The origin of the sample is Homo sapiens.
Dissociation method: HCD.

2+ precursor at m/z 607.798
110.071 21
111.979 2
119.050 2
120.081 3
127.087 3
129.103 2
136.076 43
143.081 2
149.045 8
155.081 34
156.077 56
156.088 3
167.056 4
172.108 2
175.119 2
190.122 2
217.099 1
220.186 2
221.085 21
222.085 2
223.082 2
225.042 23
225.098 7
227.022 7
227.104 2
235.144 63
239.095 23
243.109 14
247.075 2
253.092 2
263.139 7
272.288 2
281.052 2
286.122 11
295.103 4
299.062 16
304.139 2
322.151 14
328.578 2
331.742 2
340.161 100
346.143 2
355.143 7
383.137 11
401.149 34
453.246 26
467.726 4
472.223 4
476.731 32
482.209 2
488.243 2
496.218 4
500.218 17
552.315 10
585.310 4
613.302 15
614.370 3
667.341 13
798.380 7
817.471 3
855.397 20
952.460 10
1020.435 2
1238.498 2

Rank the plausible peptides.
1. YVPGMDVLPSH, 0.99

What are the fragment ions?
imm. H 110.071, PG-CO internal 127.087, imm. Y 136.076, PG internal 155.081, y1 156.077, y2-H2O 225.098, a2 235.144, y2 243.109, MD internal 247.075, b2 263.139, PGM internal 286.122, y3-H2O 322.151, y3 340.161, MDV internal 346.143, PGMD internal 401.149, y4 453.246, y9-H2O++ 467.726, y9++ 476.731, PGMDV internal 500.218, y5 552.315, PGMDVL internal 613.302, y6 667.341, y7 798.380, y8 855.397, y9 952.460

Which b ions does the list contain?
b2.

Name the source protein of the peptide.
Kit ligand (KITLG, P21583), residues 57 to 67.

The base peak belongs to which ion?
Peak m/z 340.161 -> y3: the last 3 residues (PSH), charge 1+.

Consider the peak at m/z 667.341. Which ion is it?
That peak, m/z 667.341, is y6: the last 6 residues (DVLPSH), charge 1+.